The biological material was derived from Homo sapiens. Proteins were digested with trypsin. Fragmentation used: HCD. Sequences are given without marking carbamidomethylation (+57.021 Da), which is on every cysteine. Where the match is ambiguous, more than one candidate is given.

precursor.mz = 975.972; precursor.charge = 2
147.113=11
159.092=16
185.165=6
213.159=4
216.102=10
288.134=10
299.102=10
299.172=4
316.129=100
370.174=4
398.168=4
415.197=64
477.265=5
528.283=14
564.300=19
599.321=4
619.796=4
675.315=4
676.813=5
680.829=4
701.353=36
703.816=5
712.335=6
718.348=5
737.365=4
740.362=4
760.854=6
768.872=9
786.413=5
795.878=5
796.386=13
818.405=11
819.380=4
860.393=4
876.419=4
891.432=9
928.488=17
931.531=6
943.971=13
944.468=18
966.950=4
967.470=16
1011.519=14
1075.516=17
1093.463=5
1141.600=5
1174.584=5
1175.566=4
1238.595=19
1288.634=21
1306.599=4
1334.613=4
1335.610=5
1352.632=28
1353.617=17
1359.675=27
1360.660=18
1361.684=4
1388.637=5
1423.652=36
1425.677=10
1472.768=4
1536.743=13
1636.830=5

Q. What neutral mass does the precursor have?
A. Result 1949.929 Da; calc: (m/z − 1.00728) × 2.

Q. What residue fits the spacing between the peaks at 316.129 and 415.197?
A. Gap of 99.068 observed, consistent with residue mass 99.068 for valine (V).

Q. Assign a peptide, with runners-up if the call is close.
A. WEVIANYM[Oxidation]NIHSSSGVK
Certainty: 99%

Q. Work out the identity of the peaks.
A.
147.113: y1
159.092: imm. W
185.165: int(VI-CO)
213.159: int(VI)
288.134: a2
299.172: int(IAN)
316.129: b2
415.197: b3
477.265: y5
528.283: b4
564.300: y6
599.321: b5
619.796: y11++
676.813: y12++
701.353: y7
703.816: y13-NH3++
712.335: y13++
768.872: y14++
786.413: y15-CH4SO++
818.405: y15++
876.419: b7
928.488: y9
943.971: parent-CH4SO++
944.468: parent-CH4SO++ 13C
966.950: parent-H2O++
967.470: parent-NH3++
1011.519: y10-CH4SO
1075.516: y10
1174.584: y11-CH4SO
1238.595: y11
1288.634: y12-CH4SO
1334.613: y12-H2O
1335.610: y12-NH3
1352.632: y12
1423.652: y13
1536.743: y14